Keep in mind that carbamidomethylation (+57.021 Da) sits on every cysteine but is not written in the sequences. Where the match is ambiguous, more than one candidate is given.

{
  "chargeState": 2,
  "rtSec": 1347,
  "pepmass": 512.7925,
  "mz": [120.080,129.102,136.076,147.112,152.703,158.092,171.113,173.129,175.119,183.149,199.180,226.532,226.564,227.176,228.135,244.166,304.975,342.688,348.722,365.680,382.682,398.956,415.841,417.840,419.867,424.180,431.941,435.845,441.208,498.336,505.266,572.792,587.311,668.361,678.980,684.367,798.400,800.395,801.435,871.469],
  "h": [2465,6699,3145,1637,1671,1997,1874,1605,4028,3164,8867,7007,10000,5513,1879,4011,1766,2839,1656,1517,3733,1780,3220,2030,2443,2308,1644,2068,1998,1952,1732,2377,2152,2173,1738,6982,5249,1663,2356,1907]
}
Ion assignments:
y1-H2O: 129.102
y1: 147.112
a2: 199.180
b2: 227.176
y2: 244.166
y7++: 342.688
internal-PSAAN: 441.208
y6: 587.311
y7: 684.367
y8: 798.400
What it could be: {"LLNPSAANPK": "99%"}
Mass error: -0.8 ppm; Cleavages seen: 5 of 9; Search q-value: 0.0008; Protein: TOG domain-containing protein (FOMPIDRAFT_1025633, S8FB72); Position in protein: 538-547; Measured neutral mass: 1023.570 Da

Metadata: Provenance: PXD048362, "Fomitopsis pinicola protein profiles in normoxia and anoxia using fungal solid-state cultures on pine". Sampled organism(s): Fomitopsis pinicola. The proteins had been digested by trypsin. Recorded on Orbitrap Exploris 480.